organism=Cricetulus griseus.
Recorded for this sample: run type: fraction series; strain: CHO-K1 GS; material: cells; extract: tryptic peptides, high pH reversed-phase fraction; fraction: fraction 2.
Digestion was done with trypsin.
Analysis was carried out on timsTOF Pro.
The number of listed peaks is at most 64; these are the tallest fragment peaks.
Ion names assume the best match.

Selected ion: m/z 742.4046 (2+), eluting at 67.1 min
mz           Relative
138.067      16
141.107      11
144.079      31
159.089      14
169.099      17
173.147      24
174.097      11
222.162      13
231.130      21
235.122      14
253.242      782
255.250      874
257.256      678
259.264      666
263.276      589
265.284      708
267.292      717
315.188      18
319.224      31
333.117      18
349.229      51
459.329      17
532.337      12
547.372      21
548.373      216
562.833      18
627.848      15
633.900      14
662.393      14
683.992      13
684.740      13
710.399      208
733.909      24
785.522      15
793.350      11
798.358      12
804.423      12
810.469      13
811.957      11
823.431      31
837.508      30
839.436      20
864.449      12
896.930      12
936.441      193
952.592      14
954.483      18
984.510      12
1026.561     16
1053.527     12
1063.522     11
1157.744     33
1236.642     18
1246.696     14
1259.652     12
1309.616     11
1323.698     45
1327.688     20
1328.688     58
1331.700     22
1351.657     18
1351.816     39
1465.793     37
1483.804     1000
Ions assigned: y2 548.373 | y4 823.431 | b5 936.441 | prec 1483.804
First choice: [TMTpro]-IQDDC[Carbamidomethyl]PK[TMTpro]
Confidence in the match: 85%
Lower-ranked matches: none close
Modifications: a TMTpro tag on the N-terminus, carbamidomethylation on C5 and a TMTpro tag on K7 | Formula: C51[13C]14H108N12[15N]4O20S | Share of listed intensity explained: 19% | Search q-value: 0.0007